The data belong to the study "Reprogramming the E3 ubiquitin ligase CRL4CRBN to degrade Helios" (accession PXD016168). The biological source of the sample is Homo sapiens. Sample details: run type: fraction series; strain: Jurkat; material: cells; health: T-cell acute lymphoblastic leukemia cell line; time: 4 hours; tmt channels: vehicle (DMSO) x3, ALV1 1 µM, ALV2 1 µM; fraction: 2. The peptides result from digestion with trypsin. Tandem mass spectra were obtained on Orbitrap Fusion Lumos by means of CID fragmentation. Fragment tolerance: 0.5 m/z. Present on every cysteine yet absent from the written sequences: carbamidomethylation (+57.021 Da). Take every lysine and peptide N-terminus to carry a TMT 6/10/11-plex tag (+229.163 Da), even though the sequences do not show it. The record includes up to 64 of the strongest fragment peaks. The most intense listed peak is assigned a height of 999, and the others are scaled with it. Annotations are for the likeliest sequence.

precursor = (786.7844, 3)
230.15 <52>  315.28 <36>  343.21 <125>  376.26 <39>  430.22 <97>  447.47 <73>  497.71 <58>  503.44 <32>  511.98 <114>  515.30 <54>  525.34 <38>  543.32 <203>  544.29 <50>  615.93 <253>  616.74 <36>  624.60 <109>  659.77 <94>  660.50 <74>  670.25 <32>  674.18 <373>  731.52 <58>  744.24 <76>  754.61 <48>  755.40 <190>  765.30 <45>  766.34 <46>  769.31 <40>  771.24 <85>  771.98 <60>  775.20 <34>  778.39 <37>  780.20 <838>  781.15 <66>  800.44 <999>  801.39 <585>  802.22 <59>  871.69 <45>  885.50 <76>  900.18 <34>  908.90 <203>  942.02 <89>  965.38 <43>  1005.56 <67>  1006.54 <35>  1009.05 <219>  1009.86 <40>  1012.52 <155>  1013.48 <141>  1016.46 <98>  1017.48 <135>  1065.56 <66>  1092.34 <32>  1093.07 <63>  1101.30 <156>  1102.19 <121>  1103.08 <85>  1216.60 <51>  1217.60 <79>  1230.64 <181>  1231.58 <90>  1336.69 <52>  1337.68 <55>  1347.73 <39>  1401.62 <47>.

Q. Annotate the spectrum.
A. y7 = 800.44 | b12²⁺ = 780.20 | y7+i = 801.39 | b10²⁺ = 674.18 | y18²⁺ = 1009.05 | b3 = 543.32 | y16²⁺ = 908.90 | b9-NH3 = 1230.64 | y9 = 1012.52 | b1 = 343.21 | b7²⁺ = 511.98 | b9²⁺ = 624.60 | b2 = 430.22 | y12-H2O²⁺ = 659.77 | b9-NH3+i = 1231.58 | b15²⁺ = 942.02 | b12-H2O²⁺ or b12-NH3²⁺ = 771.24 | b7-NH3 = 1005.56 | y9-H2O²⁺ = 497.71 | a3 = 515.30 | y12 = 1336.69 | b3+i = 544.29 | b3-H2O = 525.34 | a1 = 315.28 | b7-NH3+i = 1006.54

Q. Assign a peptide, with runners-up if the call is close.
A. LSLPPREPQVPDPLLSSQR
Estimated confidence: 99%